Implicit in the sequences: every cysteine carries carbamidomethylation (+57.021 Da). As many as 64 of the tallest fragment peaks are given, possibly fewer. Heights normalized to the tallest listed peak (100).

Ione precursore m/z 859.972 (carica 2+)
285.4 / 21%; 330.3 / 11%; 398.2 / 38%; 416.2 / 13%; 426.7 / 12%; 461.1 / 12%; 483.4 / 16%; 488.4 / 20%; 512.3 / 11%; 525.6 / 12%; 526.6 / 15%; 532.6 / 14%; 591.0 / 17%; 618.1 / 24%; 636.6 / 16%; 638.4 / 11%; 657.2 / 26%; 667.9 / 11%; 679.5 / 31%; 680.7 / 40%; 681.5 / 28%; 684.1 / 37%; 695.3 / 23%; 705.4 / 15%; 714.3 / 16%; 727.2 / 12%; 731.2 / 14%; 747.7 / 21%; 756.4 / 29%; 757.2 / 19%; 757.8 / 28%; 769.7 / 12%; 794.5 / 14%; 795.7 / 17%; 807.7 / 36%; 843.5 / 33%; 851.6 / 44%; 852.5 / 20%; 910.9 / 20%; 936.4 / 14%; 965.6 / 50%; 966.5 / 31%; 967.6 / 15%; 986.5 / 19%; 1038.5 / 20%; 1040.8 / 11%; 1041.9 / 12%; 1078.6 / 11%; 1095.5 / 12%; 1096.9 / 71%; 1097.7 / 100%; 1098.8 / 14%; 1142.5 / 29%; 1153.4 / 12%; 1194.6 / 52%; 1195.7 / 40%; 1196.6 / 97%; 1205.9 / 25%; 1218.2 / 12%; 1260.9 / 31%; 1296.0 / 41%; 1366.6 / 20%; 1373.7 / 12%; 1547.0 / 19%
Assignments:
| m/z | ion |
|---|---|
| 1194.6 | y10 |
| 1195.7 | y10 M+1 |
| 679.5 | y5 |
| 794.5 | y6 |
| 532.6 | y4 |
| 1095.5 | y9 |
| 525.6 | b6 |
| 1040.8 | b11 |
| 1078.6 | y9-17 |
Leading candidate: ILGAAVVMIGDFNKDR (strong)
Mods: none | Formula: C76H127N21O22S | Share of listed intensity explained: 12% | Bond coverage: 5 of 15 | Protein match: Formaldehyde dehydrogenase, glutathione-independent (fdhA, A0A8I2KJY1) | Species: Rhizobium leguminosarum | Precursor neutral mass: 1717.929 Da | Order not fixed by the main ion series: I1-V6, M8-G10, N13-R16

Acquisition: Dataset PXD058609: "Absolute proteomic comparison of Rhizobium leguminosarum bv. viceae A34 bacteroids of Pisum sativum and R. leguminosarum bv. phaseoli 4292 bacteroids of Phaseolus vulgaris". Bacteroid proteomes of near isogenic Rhizobium leguminosarum strains were compared between pea nodules (bv. viciae A34) and common bean nodules (bv. phaseoli 4292). Absolute protein abundance was measured with a Hi3 spike-in standard, using three biological replicates each run three times. Conditions of this sample: material: root nodule bacteroids. Proteins were subjected to digestion with trypsin. Fragmentation by CID; spectra measured on LTQ Orbitrap. MS2 resolution: low (0.5 m/z tolerance).